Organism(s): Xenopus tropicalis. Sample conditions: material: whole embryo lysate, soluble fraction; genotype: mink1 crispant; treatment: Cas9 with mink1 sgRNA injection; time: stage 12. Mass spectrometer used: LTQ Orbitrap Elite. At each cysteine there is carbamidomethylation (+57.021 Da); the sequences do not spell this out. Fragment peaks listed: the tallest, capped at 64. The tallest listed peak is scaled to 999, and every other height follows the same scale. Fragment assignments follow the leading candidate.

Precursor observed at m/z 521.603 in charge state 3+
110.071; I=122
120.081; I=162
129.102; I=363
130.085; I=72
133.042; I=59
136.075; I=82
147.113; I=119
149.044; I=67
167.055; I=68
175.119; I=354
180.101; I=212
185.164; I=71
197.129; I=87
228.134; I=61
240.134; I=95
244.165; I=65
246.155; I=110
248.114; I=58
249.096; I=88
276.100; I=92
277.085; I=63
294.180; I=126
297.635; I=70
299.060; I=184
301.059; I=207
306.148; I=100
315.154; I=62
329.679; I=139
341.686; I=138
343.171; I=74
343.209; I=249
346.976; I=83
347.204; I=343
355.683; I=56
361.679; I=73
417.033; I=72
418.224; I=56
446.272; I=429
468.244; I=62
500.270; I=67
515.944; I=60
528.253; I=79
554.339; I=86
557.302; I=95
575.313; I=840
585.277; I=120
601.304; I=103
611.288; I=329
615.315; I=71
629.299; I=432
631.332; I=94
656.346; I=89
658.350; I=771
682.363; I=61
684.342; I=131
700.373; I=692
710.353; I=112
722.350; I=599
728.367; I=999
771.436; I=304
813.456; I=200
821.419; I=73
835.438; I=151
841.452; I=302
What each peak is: y1 (175.119); y2 (246.155); int(M(+15.99)E) (277.085); b6-H2O^2 (306.148); b6^2 (315.154); y6-CH4SO^2 (329.679); b3 (343.171); y3 (347.204); b7-H2O^2 (355.683); y6^2 (361.679); y7^2 (418.224); y4 (446.272); precursor-CH4SO^3 (500.270); b5 (528.253); y5-H2O (557.302); y5 (575.313); a6 (601.304); b6-H2O (611.288); b6 (629.299); y6-CH4SO (658.350); a7 (700.373); b7-H2O (710.353); y6 (722.350); b7 (728.367); y7-CH4SO (771.436); a8 (813.456); y7 (835.438); b8 (841.452)
Rank 1: ARDQGTVIM(+15.99)EVTAR, probability 0.99
Residues whose order the peaks leave open: A1-D3, Q4-G5